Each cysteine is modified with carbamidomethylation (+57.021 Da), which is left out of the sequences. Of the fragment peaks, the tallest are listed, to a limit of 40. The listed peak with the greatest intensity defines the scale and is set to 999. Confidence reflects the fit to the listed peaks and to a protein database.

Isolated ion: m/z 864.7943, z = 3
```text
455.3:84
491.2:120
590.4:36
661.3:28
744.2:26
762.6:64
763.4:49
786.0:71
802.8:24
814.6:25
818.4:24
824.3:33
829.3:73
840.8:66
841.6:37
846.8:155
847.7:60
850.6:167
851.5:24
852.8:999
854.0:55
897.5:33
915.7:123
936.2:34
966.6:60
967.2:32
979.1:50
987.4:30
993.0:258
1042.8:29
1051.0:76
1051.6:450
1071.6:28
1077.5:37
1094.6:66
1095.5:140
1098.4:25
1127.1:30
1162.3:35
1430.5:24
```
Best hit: SLTTQSGANAAITTIDTAITAVSTQR (prob. 60%)
Observed mass: 2591.361 Da
Identified fragments:
```text
455.3:84 unassigned
491.2:120 y4
590.4:36 y5
661.3:28 y6
744.2:26 unassigned
762.6:64 y7
763.4:49 unassigned
786.0:71 unassigned
802.8:24 unassigned
814.6:25 unassigned
818.4:24 unassigned
824.3:33 unassigned
829.3:73 unassigned
840.8:66 unassigned
841.6:37 unassigned
846.8:155 unassigned
847.7:60 unassigned
850.6:167 b18-H2O++
851.5:24 unassigned
852.8:999 unassigned
854.0:55 unassigned
897.5:33 unassigned
915.7:123 unassigned
936.2:34 unassigned
966.6:60 b20++
967.2:32 unassigned
979.1:50 y20-H2O++
987.4:30 unassigned
993.0:258 b21-H2O++
1042.8:29 unassigned
1051.0:76 unassigned
1051.6:450 b22++
1071.6:28 unassigned
1077.5:37 unassigned
1094.6:66 unassigned
1095.5:140 y22++ or b23++
1098.4:25 unassigned
1127.1:30 unassigned
1162.3:35 unassigned
1430.5:24 unassigned
```

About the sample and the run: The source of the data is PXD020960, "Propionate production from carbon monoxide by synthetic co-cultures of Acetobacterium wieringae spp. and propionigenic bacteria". Species listed for the study: Acetobacterium wieringae and Anaerotignum neopropionicum DSM 3847. Sample details: strain: Acetobacterium wieringae strain JM + Anaerotignum neopropionicum DSM 3847; material: cell pellet; treatment: carbon monoxide with 20 mM acetate; medium: basal medium with 1 mM formate, 0.1 g/L yeast extract, 20 mM acetate, CO/N2/CO2 (50:30:20) headspace; time: day 15; extract: SDS lysate, in-gel trypsin digest; fraction: gel slice 3. The peptides result from digestion with trypsin. Fragmentation by CID; spectra measured on LTQ Orbitrap. Fragments were measured at unit resolution, so match them within 0.5 m/z.